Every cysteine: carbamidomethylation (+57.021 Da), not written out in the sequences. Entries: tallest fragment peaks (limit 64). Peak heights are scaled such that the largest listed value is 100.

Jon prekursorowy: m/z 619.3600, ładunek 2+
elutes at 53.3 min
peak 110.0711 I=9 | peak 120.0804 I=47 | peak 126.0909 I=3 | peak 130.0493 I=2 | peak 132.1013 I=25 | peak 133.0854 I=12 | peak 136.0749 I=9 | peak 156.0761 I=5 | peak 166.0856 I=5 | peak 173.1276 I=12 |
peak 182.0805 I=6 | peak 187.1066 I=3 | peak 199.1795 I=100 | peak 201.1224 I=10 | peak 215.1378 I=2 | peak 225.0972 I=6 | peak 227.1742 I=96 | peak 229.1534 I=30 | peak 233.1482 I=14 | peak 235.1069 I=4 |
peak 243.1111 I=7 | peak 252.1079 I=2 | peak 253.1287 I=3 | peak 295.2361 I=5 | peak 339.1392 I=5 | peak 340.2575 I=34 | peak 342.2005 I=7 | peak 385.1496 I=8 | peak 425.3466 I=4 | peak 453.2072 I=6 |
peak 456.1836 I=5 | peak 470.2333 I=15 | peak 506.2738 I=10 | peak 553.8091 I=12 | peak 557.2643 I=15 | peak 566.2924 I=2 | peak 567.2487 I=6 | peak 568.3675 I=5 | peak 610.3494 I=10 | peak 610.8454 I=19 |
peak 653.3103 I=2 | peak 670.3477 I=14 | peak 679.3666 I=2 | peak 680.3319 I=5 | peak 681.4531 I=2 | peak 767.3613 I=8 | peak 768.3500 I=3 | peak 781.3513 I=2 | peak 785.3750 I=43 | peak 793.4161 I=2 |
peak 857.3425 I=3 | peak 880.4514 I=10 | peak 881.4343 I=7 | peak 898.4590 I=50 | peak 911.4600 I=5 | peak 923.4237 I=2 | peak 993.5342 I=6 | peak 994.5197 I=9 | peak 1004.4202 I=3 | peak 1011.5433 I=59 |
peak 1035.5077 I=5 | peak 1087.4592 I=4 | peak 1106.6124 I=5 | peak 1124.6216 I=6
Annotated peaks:
mz,ion
199.18,a2
227.17,b2
1011.54,y9
898.46,y8
785.38,y7
340.26,b3
132.10,y1
610.85,parent-NH3^2+
557.26,y5
470.23,y4
670.35,y6
553.81,b10^2+
610.35,parent-H2O^2+
880.45,y8-H2O
506.27,y9^2+
201.12,y2-H2O
994.52,y9-NH3
110.07,imm H
767.36,y7-H2O
342.20,LLD internal
881.43,y8-NH3
225.10,SH internal
1124.62,y10
993.53,y9-H2O
453.21,y4-NH3
1106.61,b10
568.37,b5
339.14,SHN internal
768.35,y7-NH3
252.11,HN internal
681.45,b6
First choice: LLLLDLSHNSL (prob. 99%)
Modified residues: none
Molecular formula: C56H96N14O17
Theoretical neutral mass: 1236.7078 Da
Precursor error: -1.9 ppm
Bonds covered: 8 of 10
Protein's organism: Homo sapiens
Measured neutral mass: 1236.705 Da
Stretches of unproven order: H8-S10

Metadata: The sample originates from Homo sapiens. The study characterizes chondroitin sulfate linkage and heavy-chain cross-linkage region glycopeptides of the inter-alpha-trypsin inhibitor complex (bikunin) from human plasma, urine and cerebrospinal fluid. Tryptic glycopeptides were enriched by strong anion exchange with stepwise NaCl elution, partially depolymerized with chondroitinase ABC, and analyzed by LC-MS/MS under varying HCD conditions, including sodium adduct analysis and beta elimination. Recorded for this sample: material: urine. The technique used to fragment the peptides was HCD.